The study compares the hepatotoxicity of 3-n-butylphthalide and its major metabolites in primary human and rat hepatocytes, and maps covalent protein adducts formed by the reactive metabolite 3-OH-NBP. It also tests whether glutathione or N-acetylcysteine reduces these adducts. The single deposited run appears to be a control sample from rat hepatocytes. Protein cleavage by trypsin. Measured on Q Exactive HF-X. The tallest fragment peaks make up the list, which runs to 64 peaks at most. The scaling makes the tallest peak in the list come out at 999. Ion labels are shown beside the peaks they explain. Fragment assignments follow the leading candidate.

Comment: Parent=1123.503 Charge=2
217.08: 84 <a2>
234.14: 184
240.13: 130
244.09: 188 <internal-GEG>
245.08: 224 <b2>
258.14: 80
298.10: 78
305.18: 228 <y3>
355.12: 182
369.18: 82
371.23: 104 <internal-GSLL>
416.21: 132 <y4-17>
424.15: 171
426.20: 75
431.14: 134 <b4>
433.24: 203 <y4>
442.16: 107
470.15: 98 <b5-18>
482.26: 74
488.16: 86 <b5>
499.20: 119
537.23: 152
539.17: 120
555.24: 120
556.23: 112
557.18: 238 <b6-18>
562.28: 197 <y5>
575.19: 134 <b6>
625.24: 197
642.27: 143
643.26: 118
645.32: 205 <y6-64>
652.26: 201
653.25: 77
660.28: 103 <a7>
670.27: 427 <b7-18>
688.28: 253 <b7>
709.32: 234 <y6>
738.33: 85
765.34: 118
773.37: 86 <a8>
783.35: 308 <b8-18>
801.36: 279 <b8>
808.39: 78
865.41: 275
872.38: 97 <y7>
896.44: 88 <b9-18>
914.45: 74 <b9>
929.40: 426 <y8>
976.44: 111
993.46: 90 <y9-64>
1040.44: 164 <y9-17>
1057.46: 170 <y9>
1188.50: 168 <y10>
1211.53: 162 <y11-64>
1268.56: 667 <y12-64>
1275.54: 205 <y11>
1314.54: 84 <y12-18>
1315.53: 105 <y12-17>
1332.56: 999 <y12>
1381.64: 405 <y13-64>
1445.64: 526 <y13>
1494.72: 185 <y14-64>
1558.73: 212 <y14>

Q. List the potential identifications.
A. DEGEGSLLLGSMQGYM[Oxidation]EQASK (prob. 99%)